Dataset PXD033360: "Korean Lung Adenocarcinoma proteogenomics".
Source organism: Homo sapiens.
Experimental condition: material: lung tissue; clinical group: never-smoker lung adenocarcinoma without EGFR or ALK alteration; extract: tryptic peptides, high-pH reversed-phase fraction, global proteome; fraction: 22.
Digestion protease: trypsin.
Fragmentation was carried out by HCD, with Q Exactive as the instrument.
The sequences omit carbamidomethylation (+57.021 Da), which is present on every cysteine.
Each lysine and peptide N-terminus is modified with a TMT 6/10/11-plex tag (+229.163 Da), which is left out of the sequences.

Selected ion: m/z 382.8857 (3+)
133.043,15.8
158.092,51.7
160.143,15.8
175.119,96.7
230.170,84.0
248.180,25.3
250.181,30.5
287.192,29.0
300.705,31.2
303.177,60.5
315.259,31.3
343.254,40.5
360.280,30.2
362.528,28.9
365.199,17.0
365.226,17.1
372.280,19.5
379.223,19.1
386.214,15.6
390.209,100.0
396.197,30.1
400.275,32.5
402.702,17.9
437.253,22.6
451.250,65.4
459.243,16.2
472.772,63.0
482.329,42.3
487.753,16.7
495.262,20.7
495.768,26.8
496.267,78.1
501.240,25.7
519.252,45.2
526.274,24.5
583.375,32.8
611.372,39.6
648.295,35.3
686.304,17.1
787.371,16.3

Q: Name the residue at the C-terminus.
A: Arginine (R)

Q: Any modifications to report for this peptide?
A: Negative.

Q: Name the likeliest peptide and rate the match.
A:
1) IREESGAR, probability 99%

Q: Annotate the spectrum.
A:
m/z 158.092: y1-17
m/z 175.119: y1
m/z 230.170: whole tag
m/z 250.181: b2^2
m/z 303.177: y3
m/z 315.259: a1
m/z 343.254: b1
m/z 379.223: b4^2
m/z 390.209: y4
m/z 402.702: y7^2
m/z 451.250: b6^2
m/z 482.329: b2-17
m/z 501.240: y5-18
m/z 519.252: y5
m/z 611.372: b3-17
m/z 648.295: y6
m/z 787.371: y7-17